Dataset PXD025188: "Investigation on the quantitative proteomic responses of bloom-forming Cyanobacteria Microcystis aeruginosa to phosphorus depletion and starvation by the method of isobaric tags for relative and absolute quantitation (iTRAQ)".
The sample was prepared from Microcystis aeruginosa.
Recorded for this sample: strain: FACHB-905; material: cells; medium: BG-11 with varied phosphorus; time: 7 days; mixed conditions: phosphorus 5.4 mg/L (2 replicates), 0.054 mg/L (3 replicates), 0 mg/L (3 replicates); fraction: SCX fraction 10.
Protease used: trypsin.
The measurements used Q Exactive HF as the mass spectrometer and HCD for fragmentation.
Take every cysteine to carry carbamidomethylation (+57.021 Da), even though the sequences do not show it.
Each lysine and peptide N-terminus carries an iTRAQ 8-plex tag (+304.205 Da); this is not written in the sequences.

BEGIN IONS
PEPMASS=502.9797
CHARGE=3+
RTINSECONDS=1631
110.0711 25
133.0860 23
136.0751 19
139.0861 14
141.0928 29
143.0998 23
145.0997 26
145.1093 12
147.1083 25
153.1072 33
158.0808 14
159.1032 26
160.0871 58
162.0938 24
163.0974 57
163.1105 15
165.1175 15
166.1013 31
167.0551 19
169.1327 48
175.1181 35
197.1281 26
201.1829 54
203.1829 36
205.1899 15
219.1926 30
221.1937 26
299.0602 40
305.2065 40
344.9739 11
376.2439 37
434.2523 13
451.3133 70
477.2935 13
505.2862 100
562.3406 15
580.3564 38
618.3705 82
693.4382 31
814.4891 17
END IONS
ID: AEIPVIEK
Confidence: 0.99
PTMs: only the fixed ones | Chemical formula: C55[13C]14H119N15[15N]2O19 | Mass error: -7.0 ppm | Intensity explained: 32% | Bond coverage: 6 of 7 | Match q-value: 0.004 | From protein: Uncharacterized protein (MAE_19010, B0JWP3) | Protein's organism: Microcystis aeruginosa | Order taken from the database: P4-V5
Matched peaks: [(451.3133, "y1"), (580.3564, "y2"), (693.4382, "y3"), (376.2439, "b1"), (505.2862, "b2"), (618.3705, "b3"), (814.4891, "b5"), (562.3406, "y2-H2O"), (477.2935, "a2")]